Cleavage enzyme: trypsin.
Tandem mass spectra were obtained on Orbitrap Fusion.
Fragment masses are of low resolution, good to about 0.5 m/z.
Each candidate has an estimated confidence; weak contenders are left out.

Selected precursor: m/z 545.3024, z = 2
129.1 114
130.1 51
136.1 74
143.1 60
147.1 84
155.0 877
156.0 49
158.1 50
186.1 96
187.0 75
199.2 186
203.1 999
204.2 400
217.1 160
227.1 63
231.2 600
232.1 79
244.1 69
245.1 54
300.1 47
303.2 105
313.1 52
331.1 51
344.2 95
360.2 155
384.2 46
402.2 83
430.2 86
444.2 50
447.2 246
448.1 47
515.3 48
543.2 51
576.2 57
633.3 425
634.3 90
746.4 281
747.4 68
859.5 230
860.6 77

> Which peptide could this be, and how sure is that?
{"VMLLGESGVGK": "confident"}

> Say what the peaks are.
y1-H2O	129.1
y1	147.1
y2-H2O	186.1
a2	203.1
y2	204.2
b2	231.2
y3	303.2
b3	344.2
y4	360.2
y5-NH3 or y9^2	430.2
y5	447.2
y5+i	448.1
y6	576.2
y7	633.3
y7+i	634.3
y8	746.4
y8+i	747.4
y9	859.5
y9+i	860.6

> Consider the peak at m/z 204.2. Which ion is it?
m/z 204.2, ion y2, the last 2 residues (GK), charge 1+.

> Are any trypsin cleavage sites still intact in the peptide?
No, none.